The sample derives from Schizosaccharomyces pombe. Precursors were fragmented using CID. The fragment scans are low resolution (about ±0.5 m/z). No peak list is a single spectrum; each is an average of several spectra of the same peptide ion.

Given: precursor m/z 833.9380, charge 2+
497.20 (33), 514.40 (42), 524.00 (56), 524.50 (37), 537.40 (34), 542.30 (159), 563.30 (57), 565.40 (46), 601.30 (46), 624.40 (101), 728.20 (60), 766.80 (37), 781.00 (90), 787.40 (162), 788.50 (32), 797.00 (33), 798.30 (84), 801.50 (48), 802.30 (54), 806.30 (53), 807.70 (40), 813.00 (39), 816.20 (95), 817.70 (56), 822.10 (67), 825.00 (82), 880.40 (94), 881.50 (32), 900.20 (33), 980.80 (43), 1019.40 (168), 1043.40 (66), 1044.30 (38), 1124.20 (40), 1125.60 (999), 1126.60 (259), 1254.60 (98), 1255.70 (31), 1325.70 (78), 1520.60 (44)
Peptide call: VLEAEPQIYSYNLK [99%]
Mods: none; Monoisotopic mass: 1665.8614 Da; Intensity explained: 64%; Organism: Schizosaccharomyces pombe; Order taken from the database: V1-E3, P6-I8, Y11-K14
Peak annotations: [(514.40, "a5"), (537.40, "y4"), (542.30, "b5"), (563.30, "y9^2"), (624.40, "y5"), (787.40, "y6"), (788.50, "y6 13C"), (825.00, "p-18^2"), (880.40, "b8"), (881.50, "b8 13C"), (1043.40, "b9"), (1044.30, "b9 13C"), (1125.60, "y9"), (1126.60, "y9 13C"), (1254.60, "y10"), (1255.70, "y10 13C"), (1325.70, "y11")]